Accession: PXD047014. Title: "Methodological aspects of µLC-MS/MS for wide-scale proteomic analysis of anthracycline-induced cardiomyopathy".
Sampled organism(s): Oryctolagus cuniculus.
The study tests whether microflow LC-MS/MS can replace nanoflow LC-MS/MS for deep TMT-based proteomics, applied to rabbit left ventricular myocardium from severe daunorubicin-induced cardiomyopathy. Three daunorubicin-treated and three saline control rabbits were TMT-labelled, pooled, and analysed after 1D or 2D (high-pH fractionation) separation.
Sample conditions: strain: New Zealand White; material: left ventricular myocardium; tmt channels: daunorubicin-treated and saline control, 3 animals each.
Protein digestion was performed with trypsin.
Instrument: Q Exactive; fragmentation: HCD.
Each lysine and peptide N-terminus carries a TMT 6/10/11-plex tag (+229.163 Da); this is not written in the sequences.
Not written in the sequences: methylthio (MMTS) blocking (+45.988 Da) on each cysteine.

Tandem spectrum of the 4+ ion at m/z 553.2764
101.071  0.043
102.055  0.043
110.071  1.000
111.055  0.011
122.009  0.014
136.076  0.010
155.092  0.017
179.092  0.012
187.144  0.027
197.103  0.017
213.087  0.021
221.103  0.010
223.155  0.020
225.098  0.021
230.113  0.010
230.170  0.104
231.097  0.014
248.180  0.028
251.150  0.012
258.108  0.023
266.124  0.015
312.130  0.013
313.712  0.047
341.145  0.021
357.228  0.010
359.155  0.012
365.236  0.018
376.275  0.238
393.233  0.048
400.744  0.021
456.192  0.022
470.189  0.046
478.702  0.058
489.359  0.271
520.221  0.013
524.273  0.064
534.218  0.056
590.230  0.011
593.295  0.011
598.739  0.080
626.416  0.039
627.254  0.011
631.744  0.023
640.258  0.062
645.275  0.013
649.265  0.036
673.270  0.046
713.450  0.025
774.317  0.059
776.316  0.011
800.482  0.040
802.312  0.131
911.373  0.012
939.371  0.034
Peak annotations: 101.07 = immonium Q, 102.06 = immonium E, 110.07 = immonium H, 136.08 = immonium Y, 197.10 = int(SH-CO), 213.09 = int(ET-H2O), 223.16 = int(HL-CO), 225.10 = int(SH), 230.11 = int(QE-CO), 230.17 = intact tag, 231.10 = int(ET), 251.15 = int(HL), 258.11 = int(QE), 266.12 = int(HQ), 312.13 = int(SSH), 313.71 = y3++, 341.15 = int(QET-H2O), 357.23 = y4++, 359.16 = int(QET), 365.24 = a1, 376.28 = y1, 393.23 = b1, 400.74 = y5++, 470.19 = b5++, 489.36 = y2, 524.27 = b2, 534.22 = b6++, 590.23 = b7-NH3++, 598.74 = b7++, 626.42 = y3, 640.26 = b8-H2O++, 645.28 = a3, 649.27 = b8++, 673.27 = b3, 713.45 = y4, 774.32 = a4, 800.48 = y5, 802.31 = b4, 911.37 = a5, 939.37 = b5
Suggested sequence: YMCEHQETISSHLK
ID confidence: high, 99%
Modified residues: only the fixed ones
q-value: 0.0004
Source protein: Albumin (ALB, P49065)
Location: 287-300
Species: Oryctolagus cuniculus
Neutral mass: 2209.076 Da